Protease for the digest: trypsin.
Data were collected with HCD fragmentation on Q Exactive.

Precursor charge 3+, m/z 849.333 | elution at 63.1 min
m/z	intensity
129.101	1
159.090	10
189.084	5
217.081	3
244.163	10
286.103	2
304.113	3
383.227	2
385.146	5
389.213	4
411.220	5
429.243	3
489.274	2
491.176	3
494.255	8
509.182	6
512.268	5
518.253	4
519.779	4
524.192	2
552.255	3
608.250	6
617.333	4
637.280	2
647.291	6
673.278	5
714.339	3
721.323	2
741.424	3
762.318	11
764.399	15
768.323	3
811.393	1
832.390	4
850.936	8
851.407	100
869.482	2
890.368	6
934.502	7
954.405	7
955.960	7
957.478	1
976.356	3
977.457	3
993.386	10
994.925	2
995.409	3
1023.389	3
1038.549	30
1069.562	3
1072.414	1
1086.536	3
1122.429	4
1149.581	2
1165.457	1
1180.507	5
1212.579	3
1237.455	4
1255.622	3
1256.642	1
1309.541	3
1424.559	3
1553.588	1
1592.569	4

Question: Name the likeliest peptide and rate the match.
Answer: DTWVEHWPEEDECQDEENQK - 0.99

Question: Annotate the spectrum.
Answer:
389.213 y3+
518.253 y4+
647.291 y5+
762.318 y6+
890.368 y7+
993.386 y8+
1122.429 y9+
1237.455 y10+
1592.569 y13+
1072.414 y17++
1165.457 y18++
217.081 b2+
768.323 b6+
954.405 b7+
1180.507 b9+
1309.541 b10+
1424.559 b11+
1553.588 b12+
129.101 y1-H2O+
976.356 y8-NH3+
385.146 b3-H2O+
189.084 a2+
552.255 int. WVEH
159.090 imm W

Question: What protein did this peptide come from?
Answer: Complement C3 (C3, P01024), residues 1625 to 1644.

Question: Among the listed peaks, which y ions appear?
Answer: y3, y4, y5, y6, y7, y8, y9, y10, y13, y17 and y18.